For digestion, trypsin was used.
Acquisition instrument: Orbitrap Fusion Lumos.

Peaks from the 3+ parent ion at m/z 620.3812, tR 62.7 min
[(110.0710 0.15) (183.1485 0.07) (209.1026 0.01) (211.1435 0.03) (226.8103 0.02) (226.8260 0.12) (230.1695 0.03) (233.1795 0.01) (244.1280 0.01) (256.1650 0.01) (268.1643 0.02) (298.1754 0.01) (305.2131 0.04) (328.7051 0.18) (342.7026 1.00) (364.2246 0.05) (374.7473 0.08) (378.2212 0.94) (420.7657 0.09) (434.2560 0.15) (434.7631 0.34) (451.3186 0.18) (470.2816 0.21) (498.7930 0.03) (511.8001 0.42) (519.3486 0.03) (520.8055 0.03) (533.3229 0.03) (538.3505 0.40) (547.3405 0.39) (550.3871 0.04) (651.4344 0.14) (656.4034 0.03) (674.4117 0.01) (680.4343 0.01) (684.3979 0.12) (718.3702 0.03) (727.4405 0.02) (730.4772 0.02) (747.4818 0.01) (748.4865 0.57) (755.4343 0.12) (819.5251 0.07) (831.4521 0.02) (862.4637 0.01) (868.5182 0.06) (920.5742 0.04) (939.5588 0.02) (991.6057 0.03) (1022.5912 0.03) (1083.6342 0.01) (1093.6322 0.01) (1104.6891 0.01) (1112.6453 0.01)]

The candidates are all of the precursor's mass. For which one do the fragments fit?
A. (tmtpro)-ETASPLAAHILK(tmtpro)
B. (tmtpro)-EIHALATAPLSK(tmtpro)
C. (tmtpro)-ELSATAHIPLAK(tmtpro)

Option B, (tmtpro)-EIHALATAPLSK(tmtpro).

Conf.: 99%
Fragment matches: [(110.07, "H immonium"), (183.15, "internal PL-CO"), (209.10, "internal HA"), (211.14, "internal PL"), (244.13, "internal ATA"), (256.17, "internal ALA"), (298.18, "internal PLS"), (305.21, "cleaved tag"), (342.70, "b3^2+"), (374.75, "y4^2+"), (378.22, "b4^2+"), (434.26, "b1"), (434.76, "b5^2+"), (451.32, "y1"), (470.28, "b6^2+"), (511.80, "b7-H2O^2+"), (519.35, "a2"), (520.81, "b7^2+"), (538.35, "y2"), (547.34, "b2"), (651.43, "y3"), (656.40, "a3"), (684.40, "b3"), (727.44, "a4"), (730.48, "y4-H2O"), (748.49, "y4"), (755.43, "b4"), (819.53, "y5"), (868.52, "b5"), (920.57, "y6"), (939.56, "b6"), (991.61, "y7"), (1022.59, "b7-H2O"), (1093.63, "b8-H2O"), (1104.69, "y8")]